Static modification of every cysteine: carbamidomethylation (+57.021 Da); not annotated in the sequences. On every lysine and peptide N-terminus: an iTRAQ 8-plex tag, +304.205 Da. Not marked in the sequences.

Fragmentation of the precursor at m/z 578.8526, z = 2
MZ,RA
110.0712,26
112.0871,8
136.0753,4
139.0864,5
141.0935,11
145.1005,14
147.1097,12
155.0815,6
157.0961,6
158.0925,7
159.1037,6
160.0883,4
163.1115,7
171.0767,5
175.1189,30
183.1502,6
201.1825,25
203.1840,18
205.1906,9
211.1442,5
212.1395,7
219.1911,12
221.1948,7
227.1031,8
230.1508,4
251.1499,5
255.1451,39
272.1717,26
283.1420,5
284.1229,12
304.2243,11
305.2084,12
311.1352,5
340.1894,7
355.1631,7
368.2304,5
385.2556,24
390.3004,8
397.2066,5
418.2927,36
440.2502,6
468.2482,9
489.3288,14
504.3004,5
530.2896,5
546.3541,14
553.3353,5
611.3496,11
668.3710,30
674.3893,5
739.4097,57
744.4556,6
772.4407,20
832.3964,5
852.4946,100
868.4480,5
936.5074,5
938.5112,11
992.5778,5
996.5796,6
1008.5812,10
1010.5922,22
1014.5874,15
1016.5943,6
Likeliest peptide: LAGPELPR (0.99)
Elemental formula: C45[13C]7H89N14[15N]O14 | Calculated monoisotopic mass: 1155.6919 Da | Mass error: -1.0 ppm | Explained intensity: 43% | Measured neutral mass: 1155.691 Da | Stretches of unproven order: P4-E5
Annotation:
739.4097	y7
255.1451	y2-NH3
418.2927	b1
175.1189	y1
668.3710	y6
272.1717	y2
385.2556	y3
772.4407	b5
546.3541	b3
489.3288	b2
284.1229	int. GPE
611.3496	y5
390.3004	a1
112.0871	immonium R-NH3
355.1631	int. AGPE
158.0925	y1-NH3
744.4556	a5
368.2304	y3-NH3
397.2066	int. GPEL

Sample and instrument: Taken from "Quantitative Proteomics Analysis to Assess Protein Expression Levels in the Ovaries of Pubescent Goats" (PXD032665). Biological source: Capra hircus. The sample: strain: Anhui white goat; material: ovary; itraq mix: prepubertal and pubertal ovaries. Protein digestion was performed with trypsin. Instrument used: Q Exactive HF.